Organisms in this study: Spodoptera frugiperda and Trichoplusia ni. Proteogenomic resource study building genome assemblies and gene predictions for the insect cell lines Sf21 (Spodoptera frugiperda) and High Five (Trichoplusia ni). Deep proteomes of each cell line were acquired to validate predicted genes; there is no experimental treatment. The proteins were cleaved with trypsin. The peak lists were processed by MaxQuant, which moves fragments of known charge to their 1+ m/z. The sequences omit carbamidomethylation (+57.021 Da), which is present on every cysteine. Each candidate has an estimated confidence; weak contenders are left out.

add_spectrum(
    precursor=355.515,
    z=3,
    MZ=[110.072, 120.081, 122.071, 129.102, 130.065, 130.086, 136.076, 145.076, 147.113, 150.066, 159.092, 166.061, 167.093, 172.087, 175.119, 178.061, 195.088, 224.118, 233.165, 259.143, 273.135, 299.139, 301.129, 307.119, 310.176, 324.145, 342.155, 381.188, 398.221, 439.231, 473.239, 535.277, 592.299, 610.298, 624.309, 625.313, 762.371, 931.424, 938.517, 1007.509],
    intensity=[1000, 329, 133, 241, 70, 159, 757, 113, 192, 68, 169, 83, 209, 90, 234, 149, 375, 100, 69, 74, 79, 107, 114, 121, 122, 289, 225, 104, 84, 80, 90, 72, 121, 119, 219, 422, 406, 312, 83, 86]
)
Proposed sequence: GHFLHYYK
Confidence: 99%
Also possible: nothing close
Elemental formula: C53H69N13O11
Calculated monoisotopic mass: 1063.5240 Da
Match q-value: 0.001
Measured neutral mass: 1063.523 Da
Stretches of unproven order: none
Labelled peaks:
imm(H) 110.072
imm(F) 120.081
y1-H2O 129.102
y1-NH3 130.086
imm(Y) 136.076
y1 147.113
a2 167.093
b2 195.088
int HY-CO 273.135
int HY 301.129
y2 310.176
b3-H2O 324.145
b3 342.155
int HFL 398.221
y3 473.239
int HFLH 535.277
b5 592.299
y4 610.298
y7 1007.509